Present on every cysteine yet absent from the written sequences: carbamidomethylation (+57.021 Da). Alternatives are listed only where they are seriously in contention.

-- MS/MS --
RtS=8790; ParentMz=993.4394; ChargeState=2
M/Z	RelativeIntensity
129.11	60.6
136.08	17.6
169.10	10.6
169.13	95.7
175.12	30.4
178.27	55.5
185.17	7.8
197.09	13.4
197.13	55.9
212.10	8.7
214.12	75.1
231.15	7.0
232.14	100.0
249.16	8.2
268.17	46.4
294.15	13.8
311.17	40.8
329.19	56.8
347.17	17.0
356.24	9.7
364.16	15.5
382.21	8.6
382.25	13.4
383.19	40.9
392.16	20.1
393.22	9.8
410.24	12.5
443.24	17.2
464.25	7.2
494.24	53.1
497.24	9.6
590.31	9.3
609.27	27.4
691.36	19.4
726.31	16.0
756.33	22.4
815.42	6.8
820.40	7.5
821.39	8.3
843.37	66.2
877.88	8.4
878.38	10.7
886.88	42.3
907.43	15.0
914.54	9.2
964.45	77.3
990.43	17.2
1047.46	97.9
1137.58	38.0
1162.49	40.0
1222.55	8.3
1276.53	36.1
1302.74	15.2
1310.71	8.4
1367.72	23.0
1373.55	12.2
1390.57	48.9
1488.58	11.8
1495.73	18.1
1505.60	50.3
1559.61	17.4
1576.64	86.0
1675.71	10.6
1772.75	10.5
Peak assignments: y2 = 232.14, y9 = 1047.46, internal PV-CO = 169.13, y14 = 1576.64, b2 = 214.12, y7 = 843.37, internal PV = 197.13, y4 = 494.24, y13 = 1505.60, y12 = 1390.57, internal PVA = 268.17, y16^2 = 886.88, internal PVAD = 383.19, b3 = 311.17, y10 = 1162.49, y11 = 1276.53, y1 = 175.12, y5 = 609.27, y6 = 756.33, y14-NH3 = 1559.61, y8 = 990.43, y3 = 347.17, b3-NH3 = 294.15, a4 = 382.25, b2-NH3 = 197.09, b4 = 410.24, y12-NH3 = 1373.55, y13-NH3 = 1488.58, y16-NH3^2 = 878.38, y15 = 1675.71, y16 = 1772.75, b4-NH3 = 393.22, internal PVADN = 497.24, internal NP = 212.10, internal NPVA = 382.21, y16-H2O^2 = 877.88, b5-NH3 = 464.25
Leading candidate: VNPVADNNDGFSFDFN(+0.98)GR, very strong, 99%
Elemental formula: C86H120N24O31; Calculated mass: 1984.8551 Da; Bond coverage: 16 of 17; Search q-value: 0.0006; Species: Rhizobium etli; Neutral mass: 1984.864 Da; Residues the ladder does not order: V1-N2

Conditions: The sample originates from Rhizobium etli CFN 42. The sample: strain: CFN42; material: bacteroids from root nodules; setting: symbiosis with Phaseolus vulgaris; time: 18 days post-inoculation. Peptides were generated by digestion with trypsin. Instrument used: LTQ. Fragmentation used: HCD.